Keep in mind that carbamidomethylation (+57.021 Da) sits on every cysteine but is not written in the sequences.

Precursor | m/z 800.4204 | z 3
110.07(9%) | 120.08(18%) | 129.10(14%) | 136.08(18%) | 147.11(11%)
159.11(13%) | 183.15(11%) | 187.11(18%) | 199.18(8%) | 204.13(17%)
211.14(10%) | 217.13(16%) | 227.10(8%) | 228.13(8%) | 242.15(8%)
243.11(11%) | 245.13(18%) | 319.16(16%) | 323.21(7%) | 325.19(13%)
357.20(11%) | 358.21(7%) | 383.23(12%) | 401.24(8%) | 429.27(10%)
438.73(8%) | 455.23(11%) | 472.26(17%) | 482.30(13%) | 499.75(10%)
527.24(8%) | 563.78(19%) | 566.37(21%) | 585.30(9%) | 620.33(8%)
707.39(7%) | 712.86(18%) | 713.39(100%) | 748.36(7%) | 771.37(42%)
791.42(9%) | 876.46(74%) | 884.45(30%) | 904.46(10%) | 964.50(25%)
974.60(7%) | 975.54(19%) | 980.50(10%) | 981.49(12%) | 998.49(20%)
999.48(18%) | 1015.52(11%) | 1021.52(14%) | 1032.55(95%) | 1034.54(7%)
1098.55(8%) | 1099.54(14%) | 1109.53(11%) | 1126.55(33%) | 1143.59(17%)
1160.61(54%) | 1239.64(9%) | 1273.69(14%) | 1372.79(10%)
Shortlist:
* PFINPSDINQLQGVYPSRPEK, probability 40%
* FPINPSDINQLQGVYPSRPEK, probability 35%
The order of two neighbouring residues is in doubt.
Precursor neutral mass: 2398.239 Da
Peak assignments under the best match:
110.07(9%) <?> | 120.08(18%) <imm. F> | 129.10(14%) <y1-H2O> | 136.08(18%) <imm. Y> | 147.11(11%) <y1>
159.11(13%) <?> | 183.15(11%) <?> | 187.11(18%) <y3 2+> | 199.18(8%) <?> | 204.13(17%) <?>
211.14(10%) <?> | 217.13(16%) <a2> | 227.10(8%) <int PE> | 228.13(8%) <int IN> | 242.15(8%) <int QL>
243.11(11%) <int NQ> | 245.13(18%) <b2> | 319.16(16%) <?> | 323.21(7%) <?> | 325.19(13%) <int INP>
357.20(11%) <y6 2+> | 358.21(7%) <b3> | 383.23(12%) <?> | 401.24(8%) <?> | 429.27(10%) <?>
438.73(8%) <y7 2+> | 455.23(11%) <b4-NH3> | 472.26(17%) <b4> | 482.30(13%) <?> | 499.75(10%) <?>
527.24(8%) <?> | 563.78(19%) <?> | 566.37(21%) <?> | 585.30(9%) <?> | 620.33(8%) <?>
707.39(7%) <?> | 712.86(18%) <?> | 713.39(100%) <y6> | 748.36(7%) <?> | 771.37(42%) <b7>
791.42(9%) <?> | 876.46(74%) <y7> | 884.45(30%) <b8> | 904.46(10%) <?> | 964.50(25%) <y17 2+>
974.60(7%) <?> | 975.54(19%) <?> | 980.50(10%) <?> | 981.49(12%) <?> | 998.49(20%) <b9>
999.48(18%) <?> | 1015.52(11%) <y9-NH3> | 1021.52(14%) <y18 2+> | 1032.55(95%) <y9> | 1034.54(7%) <?>
1098.55(8%) <?> | 1099.54(14%) <?> | 1109.53(11%) <b10-NH3> | 1126.55(33%) <b10> | 1143.59(17%) <y10-NH3>
1160.61(54%) <y10> | 1239.64(9%) <b11> | 1273.69(14%) <y11> | 1372.79(10%) <?>

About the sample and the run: Organism: Saccharomyces cerevisiae. The study asks how glucose availability, via the Ras-cAMP-PKA pathway, regulates histone H3K4 trimethylation through phosphorylation of the demethylase Jhd2 by the PKA subunit Tpk2. Affinity purification-mass spectrometry of tagged Jhd2 and Tpk2 from yeast was used to find interacting proteins and to map Jhd2 phosphorylation sites (S321, S340). Sample conditions: material: affinity-purified protein complexes from cell lysate; medium: YPD rich medium; time: grown to OD600 1.0; extract: anti-FLAG or IgG bead affinity purification, on-bead trypsin digest. Cleaved with trypsin. Acquired on Q Exactive HF with HCD.